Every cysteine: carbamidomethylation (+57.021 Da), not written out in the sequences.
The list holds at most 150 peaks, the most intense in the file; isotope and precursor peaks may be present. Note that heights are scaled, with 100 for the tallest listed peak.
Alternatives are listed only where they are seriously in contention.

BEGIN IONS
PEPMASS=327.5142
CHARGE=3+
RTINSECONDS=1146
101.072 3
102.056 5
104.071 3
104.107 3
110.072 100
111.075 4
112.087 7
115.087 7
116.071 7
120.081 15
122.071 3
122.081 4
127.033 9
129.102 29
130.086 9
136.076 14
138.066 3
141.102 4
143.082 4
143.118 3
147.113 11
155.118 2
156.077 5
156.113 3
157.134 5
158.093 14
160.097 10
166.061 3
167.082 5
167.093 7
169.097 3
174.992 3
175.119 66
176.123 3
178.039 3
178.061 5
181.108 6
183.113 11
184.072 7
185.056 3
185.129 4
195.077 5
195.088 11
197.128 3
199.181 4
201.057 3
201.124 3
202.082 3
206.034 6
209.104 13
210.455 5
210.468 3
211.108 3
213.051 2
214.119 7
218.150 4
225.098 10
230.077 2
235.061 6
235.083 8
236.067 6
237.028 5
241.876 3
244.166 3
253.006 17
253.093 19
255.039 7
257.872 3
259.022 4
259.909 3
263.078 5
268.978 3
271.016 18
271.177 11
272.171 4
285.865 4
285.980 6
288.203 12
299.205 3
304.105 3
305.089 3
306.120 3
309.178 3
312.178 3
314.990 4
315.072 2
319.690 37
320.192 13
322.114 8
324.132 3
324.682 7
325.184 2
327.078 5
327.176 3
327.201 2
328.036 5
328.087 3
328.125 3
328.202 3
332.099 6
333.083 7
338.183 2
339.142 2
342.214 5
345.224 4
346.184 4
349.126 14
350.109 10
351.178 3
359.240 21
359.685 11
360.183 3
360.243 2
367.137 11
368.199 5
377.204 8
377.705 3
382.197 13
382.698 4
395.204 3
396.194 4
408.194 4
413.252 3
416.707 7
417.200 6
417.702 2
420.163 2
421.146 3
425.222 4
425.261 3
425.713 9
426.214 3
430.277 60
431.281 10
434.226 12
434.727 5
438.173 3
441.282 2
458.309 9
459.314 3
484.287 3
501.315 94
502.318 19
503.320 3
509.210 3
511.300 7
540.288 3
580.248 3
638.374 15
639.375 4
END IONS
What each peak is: 175.119: y1, 288.203: y2, 359.240: y3, 430.277: y4, 501.315: y5, 638.374: y6, 319.690: y6++, 377.204: y7++, 434.226: y8++, 158.093: y1-NH3, 271.177: y2-NH3, 342.214: y3-NH3, 413.252: y4-NH3, 484.287: y5-NH3, 368.199: y7-H2O++, 425.222: y8-H2O++, 425.713: y8-NH3++, 211.108: b2-NH3, 115.087: int(AA-CO), 143.082: int(AA), 157.134: int(AI-CO), 181.108: int(HA-CO), 185.129: int(AI), 202.082: int(ND-CO), 209.104: int(HA), 214.119: int(AAA), 225.098: int(DH-CO), 230.077: int(ND), 253.093: int(DH), 324.132: int(DHA), 327.201: int(AAAI), 351.178: int(HAAA), 367.137: int(NDH), 438.173: int(NDHA), 110.072: Imm-H, 112.087: Imm-R-NH3, 111.075: Imm-H isotope, 176.123: y1 isotope, 320.192: y6++ isotope, 360.243: y3 isotope, 377.705: y7++ isotope, 426.214: y8-NH3++ isotope, 431.281: y4 isotope, 434.727: y8++ isotope, 502.318: y5 isotope, 503.320: y5 2nd isotope, 639.375: y6 isotope
Sequence: LNDHAAAIR
Probability: 99%
Calculated monoisotopic mass: 979.5199 Da; Error: +0.9 ppm; Explained intensity: 54%; Bonds covered: 8 of 8; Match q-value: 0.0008; Neutral mass: 979.521 Da

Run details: Sample organism: Macrostomum lignano. Sample details: strain: DV1. Digestion enzyme: trypsin. Measured on Q Exactive (HCD).